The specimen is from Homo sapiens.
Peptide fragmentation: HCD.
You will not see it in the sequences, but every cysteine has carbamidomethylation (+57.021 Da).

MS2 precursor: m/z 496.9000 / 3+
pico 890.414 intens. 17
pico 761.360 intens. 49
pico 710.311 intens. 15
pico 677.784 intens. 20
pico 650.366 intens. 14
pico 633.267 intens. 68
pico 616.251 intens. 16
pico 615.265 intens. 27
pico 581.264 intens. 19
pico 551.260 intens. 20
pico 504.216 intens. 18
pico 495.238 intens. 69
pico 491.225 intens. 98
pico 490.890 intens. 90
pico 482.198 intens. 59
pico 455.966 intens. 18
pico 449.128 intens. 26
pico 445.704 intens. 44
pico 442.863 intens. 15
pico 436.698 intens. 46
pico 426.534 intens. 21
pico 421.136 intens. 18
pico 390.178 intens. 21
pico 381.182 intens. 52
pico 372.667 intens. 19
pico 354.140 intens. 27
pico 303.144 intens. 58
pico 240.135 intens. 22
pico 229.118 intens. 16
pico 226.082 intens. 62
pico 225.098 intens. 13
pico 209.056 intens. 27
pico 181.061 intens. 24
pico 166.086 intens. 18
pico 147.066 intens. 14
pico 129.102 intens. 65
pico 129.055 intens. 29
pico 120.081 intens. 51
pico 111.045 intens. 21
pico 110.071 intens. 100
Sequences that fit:
1. QNQEVEKENSHF - 0.90
Modifications: none; Molecular formula: C62H93N19O24; Calculated mass: 1487.6641 Da; Error: +9.4 ppm; Intensity explained: 74%; Taxon: Homo sapiens
Interpreted peaks:
y1: 166.09
y2: 303.14
y3: 390.18
y4: 504.22
y5: 633.27
y6: 761.36
y6++: 381.18
y7: 890.41
y7++: 445.70
y8++: 495.24
y6-NH3++: 372.67
y7-H2O++: 436.70
y10-NH3++: 615.27
b2-H2O: 225.10
b2-NH3: 226.08
b3-NH3: 354.14
b4-H2O: 482.20
b5-H2O: 581.26
b6-H2O: 710.31
p-H2O+++: 490.89
p-NH3+++: 491.23
int EV: 229.12
immonium H: 110.07
immonium F: 120.08